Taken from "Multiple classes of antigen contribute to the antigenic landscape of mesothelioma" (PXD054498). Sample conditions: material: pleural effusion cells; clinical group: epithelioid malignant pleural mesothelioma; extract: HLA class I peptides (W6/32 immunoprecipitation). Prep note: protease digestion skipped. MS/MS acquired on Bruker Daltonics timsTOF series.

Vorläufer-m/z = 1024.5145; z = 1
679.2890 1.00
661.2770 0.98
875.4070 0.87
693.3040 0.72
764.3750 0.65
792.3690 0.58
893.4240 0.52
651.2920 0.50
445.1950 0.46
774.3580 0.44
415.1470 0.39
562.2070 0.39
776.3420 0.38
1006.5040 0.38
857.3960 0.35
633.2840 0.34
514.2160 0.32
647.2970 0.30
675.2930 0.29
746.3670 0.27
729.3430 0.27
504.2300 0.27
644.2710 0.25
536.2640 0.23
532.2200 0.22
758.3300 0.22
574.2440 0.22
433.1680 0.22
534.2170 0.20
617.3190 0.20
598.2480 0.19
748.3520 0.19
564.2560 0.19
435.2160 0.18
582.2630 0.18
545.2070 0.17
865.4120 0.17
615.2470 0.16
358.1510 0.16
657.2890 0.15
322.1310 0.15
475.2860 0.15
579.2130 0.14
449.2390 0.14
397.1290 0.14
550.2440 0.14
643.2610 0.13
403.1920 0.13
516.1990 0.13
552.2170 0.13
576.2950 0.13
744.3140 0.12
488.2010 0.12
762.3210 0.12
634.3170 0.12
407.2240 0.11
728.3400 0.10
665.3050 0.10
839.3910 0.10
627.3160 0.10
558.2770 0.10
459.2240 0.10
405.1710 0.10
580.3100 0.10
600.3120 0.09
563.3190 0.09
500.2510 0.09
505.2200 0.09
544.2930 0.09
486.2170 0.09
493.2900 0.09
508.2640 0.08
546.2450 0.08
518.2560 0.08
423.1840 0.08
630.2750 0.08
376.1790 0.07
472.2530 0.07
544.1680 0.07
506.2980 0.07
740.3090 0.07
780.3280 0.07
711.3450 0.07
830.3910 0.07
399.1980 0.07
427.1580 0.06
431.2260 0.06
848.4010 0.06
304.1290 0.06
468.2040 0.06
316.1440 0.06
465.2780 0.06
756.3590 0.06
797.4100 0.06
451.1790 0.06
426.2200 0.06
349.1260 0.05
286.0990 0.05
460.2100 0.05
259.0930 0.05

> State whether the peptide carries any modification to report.
None to report.

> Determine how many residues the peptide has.
The peptide is 9 residues long.

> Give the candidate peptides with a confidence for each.
VEESSFLTL
Certainty: near certain

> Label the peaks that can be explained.
ion	m/z
int. SSF-H2O	304.1290
int. SSF	322.1310
b3	358.1510
int. SSFL	435.2160
b4	445.1950
int. SFLT	449.2390
int. ESSF	451.1790
y4-H2O	475.2860
y4	493.2900
a5	504.2300
b5-H2O	514.2160
b5	532.2200
y5	580.3100
a6	651.2920
b6-H2O	661.2770
b6	679.2890
a7	764.3750
b7-H2O	774.3580
b7	792.3690
a8	865.4120
b8-H2O	875.4070
b8	893.4240
parent-H2O	1006.5040

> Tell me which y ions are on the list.
y4 and y5.

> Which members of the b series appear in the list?
b3, b4, b5, b6, b7 and b8.

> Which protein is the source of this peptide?
Nck-associated protein 1-like (NCKAP1L, P55160), residues 1093 to 1101.